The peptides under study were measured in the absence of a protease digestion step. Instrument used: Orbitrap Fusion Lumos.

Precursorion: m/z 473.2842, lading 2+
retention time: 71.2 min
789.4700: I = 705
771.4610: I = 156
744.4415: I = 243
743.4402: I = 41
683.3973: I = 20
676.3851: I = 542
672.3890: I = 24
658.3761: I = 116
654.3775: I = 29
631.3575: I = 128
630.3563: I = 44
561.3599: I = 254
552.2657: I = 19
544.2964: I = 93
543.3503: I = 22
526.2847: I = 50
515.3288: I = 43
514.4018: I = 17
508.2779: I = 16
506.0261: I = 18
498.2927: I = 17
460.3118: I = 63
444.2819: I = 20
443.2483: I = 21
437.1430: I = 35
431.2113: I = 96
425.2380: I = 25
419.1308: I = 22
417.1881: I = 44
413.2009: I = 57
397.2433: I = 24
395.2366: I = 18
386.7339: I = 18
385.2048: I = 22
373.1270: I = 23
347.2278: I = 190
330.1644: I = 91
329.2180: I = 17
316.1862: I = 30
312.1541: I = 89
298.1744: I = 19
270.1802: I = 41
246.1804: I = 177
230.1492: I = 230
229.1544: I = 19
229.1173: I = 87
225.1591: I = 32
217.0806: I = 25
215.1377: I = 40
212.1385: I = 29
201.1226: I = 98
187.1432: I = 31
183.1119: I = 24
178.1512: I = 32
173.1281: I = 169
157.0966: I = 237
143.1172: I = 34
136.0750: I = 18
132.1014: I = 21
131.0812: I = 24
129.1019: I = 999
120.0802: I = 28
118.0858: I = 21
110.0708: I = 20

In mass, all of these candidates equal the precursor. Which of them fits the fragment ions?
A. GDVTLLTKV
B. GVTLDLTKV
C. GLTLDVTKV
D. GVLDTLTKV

GVLDTLTKV, labeled D. Matching the b and y ions to the spectrum gives 4 for A, 7 for B, 3 for C and 11 for D.

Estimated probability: 0.99
Assignments:
- 118.0858: y1 +V
- 246.1804: y2 +K
- 347.2278: y3 +T
- 460.3118: y4 +L
- 561.3599: y5 +T
- 676.3851: y6 +D
- 789.4700: y7 +L
- 395.2366: y7^2
- 157.0966: b2 +GV
- 270.1802: b3 +L
- 385.2048: b4 +D
- 229.1544: y2-NH3
- 329.2180: y3-H2O
- 543.3503: y5-H2O
- 658.3761: y6-H2O
- 771.4610: y7-H2O
- 129.1019: a2
- 187.1432: internal-TL-CO
- 201.1226: internal-LD-CO
- 212.1385: internal-TK-H2O
- 215.1377: internal-TL
- 217.0806: internal-DT
- 229.1173: internal-LD
- 230.1492: internal-TK
- 298.1744: internal-TLT-H2O
- 312.1541: internal-LDT-H2O
- 316.1862: internal-TLT
- 330.1644: internal-LDT
- 431.2113: internal-DTLT
- 443.2483: internal-LDTL
- 444.2819: internal-TLTK